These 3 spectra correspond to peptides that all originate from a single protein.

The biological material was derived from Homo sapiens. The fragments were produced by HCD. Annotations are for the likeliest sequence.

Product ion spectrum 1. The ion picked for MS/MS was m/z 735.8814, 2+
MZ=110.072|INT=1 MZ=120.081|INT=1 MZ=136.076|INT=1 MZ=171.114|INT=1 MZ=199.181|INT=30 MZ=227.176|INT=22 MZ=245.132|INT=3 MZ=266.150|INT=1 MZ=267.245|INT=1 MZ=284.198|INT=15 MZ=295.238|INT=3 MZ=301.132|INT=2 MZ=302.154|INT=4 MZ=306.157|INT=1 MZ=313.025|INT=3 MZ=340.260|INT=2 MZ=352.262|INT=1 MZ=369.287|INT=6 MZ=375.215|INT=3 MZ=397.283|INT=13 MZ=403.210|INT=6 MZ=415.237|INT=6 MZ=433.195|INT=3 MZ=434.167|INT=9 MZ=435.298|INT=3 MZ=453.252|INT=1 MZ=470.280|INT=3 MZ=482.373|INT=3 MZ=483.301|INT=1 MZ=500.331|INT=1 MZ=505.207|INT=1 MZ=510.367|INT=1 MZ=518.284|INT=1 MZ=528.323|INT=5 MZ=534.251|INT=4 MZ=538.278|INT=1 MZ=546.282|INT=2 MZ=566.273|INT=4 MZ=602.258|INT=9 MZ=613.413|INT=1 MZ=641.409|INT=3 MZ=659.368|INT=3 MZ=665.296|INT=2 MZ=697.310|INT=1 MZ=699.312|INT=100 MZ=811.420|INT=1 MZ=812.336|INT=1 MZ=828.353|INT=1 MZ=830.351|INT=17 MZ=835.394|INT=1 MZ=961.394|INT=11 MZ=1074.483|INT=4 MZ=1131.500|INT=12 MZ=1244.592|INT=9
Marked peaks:
- y3, 434.167
- y4, 505.207
- y5, 602.258
- y6, 699.312
- y7, 830.351
- y8, 961.394
- y9, 1074.483
- y10, 1131.500
- y11, 1244.592
- b2, 227.176
- b3, 340.260
- b4, 397.283
- b5, 510.367
- b6, 641.409
- y7-H2O, 812.336
- a2, 199.181
- a4, 369.287
- a5, 482.373
- a6, 613.413
- LG internal, 171.114
- LM internal, 245.132
- PPA internal, 266.150
- ILG internal, 284.198
- HY internal, 301.132
- GLM internal, 302.154
- PAH internal, 306.157
- PPAH internal, 403.210
- LGLM internal, 415.237
- GLMM internal, 433.195
- PPAHY internal, 566.273
- imm H, 110.072
- imm Y, 136.076
Putative peptide: LILGLMMPPAHYD
Probability: 99%

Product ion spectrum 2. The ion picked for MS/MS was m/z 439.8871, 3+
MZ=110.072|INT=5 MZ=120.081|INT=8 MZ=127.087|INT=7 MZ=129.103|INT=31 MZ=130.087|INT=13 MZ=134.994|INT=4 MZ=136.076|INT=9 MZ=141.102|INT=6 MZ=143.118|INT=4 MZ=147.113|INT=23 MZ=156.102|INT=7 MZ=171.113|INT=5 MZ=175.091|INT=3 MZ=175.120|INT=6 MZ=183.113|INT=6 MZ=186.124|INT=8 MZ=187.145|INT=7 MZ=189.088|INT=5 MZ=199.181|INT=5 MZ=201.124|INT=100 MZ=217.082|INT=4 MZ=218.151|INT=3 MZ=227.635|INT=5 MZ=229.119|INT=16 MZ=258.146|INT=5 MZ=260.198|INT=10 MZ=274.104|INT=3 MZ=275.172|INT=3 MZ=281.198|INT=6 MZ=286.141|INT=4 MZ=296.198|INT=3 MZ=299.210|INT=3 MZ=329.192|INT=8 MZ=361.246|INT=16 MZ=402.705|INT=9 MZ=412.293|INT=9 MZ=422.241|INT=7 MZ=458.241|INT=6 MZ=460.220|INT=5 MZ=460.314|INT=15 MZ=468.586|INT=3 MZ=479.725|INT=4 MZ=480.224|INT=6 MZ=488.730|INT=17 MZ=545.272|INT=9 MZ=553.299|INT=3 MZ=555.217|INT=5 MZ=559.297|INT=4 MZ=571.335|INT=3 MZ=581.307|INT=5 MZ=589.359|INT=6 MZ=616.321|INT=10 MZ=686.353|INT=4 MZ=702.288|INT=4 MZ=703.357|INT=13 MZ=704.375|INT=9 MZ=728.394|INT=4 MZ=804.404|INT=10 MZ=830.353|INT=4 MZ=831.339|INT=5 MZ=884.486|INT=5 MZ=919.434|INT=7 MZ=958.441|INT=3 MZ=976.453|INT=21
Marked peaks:
- y1, 147.113
- y2, 275.172
- y3, 422.241
- y4, 559.297
- y5, 616.321
- y6, 703.357
- y7, 804.404
- y7 2+, 402.705
- y8, 919.434
- y8 2+, 460.220
- y9, 976.453
- y9 2+, 488.730
- y10 2+, 545.272
- b2, 229.119
- y1-H2O, 129.103
- y1-NH3, 130.087
- y2-NH3, 258.146
- y9-H2O, 958.441
- y9-H2O 2+, 479.725
- a2, 201.124
- IG-CO internal, 143.118
- IG internal, 171.113
- TS internal, 189.088
- DT internal, 217.082
- GDT internal, 274.104
- IGD internal, 286.141
- imm H, 110.072
- imm F, 120.081
Putative peptide: DIIGDTSGHFQK
Probability: 99%

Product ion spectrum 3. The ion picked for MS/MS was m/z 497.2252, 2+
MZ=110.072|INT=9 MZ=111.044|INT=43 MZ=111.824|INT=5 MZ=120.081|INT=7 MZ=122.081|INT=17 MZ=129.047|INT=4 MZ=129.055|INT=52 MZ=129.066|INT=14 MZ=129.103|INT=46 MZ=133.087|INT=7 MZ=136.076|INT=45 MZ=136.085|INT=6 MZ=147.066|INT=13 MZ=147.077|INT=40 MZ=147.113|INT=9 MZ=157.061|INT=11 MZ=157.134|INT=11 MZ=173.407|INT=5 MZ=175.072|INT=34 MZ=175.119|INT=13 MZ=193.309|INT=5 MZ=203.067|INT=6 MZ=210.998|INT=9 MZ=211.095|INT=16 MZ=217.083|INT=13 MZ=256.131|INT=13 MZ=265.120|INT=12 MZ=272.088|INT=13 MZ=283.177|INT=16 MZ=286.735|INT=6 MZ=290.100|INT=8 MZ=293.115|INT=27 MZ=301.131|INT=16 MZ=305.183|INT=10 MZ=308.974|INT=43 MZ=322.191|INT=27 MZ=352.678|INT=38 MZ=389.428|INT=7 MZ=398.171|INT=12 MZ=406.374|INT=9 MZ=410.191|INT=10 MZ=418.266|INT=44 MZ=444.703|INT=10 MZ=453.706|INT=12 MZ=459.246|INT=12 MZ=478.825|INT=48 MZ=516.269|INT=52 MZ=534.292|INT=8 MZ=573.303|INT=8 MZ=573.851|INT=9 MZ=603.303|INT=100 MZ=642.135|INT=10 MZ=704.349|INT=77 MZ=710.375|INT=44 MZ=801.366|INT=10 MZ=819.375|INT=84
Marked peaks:
- y1, 175.119
- y2, 322.191
- y3, 459.246
- y4, 516.269
- y5, 603.303
- y6, 704.349
- y6 2+, 352.678
- y7, 819.375
- y7 2+, 410.191
- y8 2+, 453.706
- b2, 175.072
- b3, 290.100
- y7-H2O, 801.366
- y8-H2O 2+, 444.703
- b2-H2O, 157.061
- b3-H2O, 272.088
- a2, 147.077
- SD internal, 203.067
- DT internal, 217.083
- imm H, 110.072
- imm F, 120.081
Putative peptide: SSDTSGHFR
Probability: 99%

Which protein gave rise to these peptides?
Annexin A6 (ANXA6, P08133).

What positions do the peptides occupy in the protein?
DIIGDTSGHFQK (145-156), LILGLMMPPAHYD (428-440), SSDTSGHFR (490-498).

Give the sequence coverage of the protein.
5% coverage, from 34 of 673 residues.